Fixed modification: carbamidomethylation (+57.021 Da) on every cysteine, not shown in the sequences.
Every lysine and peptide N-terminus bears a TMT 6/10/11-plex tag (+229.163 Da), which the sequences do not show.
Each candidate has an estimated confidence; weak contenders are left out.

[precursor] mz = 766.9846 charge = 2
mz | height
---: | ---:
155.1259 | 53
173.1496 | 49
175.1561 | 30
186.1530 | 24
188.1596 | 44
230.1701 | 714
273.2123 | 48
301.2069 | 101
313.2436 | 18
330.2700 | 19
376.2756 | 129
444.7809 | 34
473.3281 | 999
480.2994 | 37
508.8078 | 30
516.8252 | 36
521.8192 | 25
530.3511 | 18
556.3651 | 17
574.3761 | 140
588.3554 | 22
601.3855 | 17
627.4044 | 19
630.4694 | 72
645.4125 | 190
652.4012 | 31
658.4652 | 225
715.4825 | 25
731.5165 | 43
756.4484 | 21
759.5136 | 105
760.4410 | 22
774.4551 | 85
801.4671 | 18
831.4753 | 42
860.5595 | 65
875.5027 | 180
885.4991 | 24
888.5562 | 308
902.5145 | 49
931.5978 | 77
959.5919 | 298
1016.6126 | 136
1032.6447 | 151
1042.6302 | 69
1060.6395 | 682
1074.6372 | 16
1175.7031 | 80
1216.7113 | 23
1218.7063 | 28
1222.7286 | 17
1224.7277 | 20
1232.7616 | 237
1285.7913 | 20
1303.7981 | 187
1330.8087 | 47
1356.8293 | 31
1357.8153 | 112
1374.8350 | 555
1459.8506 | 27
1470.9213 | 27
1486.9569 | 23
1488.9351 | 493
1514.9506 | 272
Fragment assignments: 376.2756 y(1), 473.3281 y(2), 574.3761 y(3), 645.4125 y(4), 774.4551 y(5), 875.5027 y(6), 1232.7616 y(7), 301.2069 b(1), 658.4652 b(2), 759.5136 b(3), 888.5562 b(4), 444.7809 b(4)^2, 959.5919 b(5), 480.2994 b(5)^2, 1060.6395 b(6), 556.3651 y(3)-H2O, 627.4044 y(4)-H2O, 756.4484 y(5)-H2O, 1042.6302 b(6)-H2O, 521.8192 b(6)-H2O^2, 273.2123 a(1), 630.4694 a(2), 731.5165 a(3), 860.5595 a(4), 931.5978 a(5), 1032.6447 a(6), 588.3554 internal-KTE, 230.1701 whole tag
Putative IDs: {"AKTEATPK": "very high"}
Modified residues: only the fixed ones
Monoisotopic mass: 1531.9542 Da
Mass error: +0.3 ppm
Intensity explained: 66%
Backbone bonds with an ion: 7 of 7

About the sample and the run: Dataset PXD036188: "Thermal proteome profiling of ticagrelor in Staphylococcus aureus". Sample: Staphylococcus aureus. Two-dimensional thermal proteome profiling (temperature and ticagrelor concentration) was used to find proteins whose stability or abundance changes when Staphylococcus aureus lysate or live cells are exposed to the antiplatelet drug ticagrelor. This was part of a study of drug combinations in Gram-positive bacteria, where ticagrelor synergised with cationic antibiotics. Protease for the digest: trypsin. The peptides were measured on Q Exactive.